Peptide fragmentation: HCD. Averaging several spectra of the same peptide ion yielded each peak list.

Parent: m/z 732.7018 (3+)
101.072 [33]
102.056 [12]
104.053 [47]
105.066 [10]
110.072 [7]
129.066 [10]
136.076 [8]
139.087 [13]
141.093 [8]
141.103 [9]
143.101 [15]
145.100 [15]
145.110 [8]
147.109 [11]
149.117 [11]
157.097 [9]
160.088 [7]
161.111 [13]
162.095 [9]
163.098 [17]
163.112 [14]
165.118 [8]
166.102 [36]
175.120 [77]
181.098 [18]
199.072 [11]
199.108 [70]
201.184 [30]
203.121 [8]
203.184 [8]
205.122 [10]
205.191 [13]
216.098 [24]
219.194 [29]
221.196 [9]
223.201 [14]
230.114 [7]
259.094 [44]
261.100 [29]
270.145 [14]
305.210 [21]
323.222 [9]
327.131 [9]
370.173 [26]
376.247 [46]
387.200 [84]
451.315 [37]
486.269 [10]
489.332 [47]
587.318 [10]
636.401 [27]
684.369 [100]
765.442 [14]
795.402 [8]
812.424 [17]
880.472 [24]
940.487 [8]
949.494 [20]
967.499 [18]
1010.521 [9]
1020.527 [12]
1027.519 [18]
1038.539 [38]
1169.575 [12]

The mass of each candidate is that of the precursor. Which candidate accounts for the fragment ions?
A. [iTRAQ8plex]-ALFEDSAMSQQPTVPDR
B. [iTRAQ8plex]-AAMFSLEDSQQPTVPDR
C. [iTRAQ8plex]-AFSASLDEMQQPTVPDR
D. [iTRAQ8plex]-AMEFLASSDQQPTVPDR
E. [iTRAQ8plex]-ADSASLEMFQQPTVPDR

[iTRAQ8plex]-ALFEDSAMSQQPTVPDR, option A.

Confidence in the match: near certain, 99%
Annotated peaks: 175.120 [y1] | 387.200 [y3] | 486.269 [y4] | 587.318 [y5] | 684.369 [y6] | 812.424 [y7] | 940.487 [y8] | 1027.519 [y9] | 376.247 [b1] | 489.332 [b2] | 636.401 [b3] | 765.442 [b4] | 880.472 [b5] | 967.499 [b6] | 1038.539 [b7] | 1169.575 [b8] | 370.173 [y3-NH3] | 795.402 [y7-NH3] | 949.494 [b6-H2O] | 1020.527 [b7-H2O] | 181.098 [internal PT-H2O] | 199.108 [internal PT] | 216.098 [internal SQ] | 101.072 [Q immonium] | 102.056 [E immonium] | 104.053 [M immonium] | 305.210 [intact tag]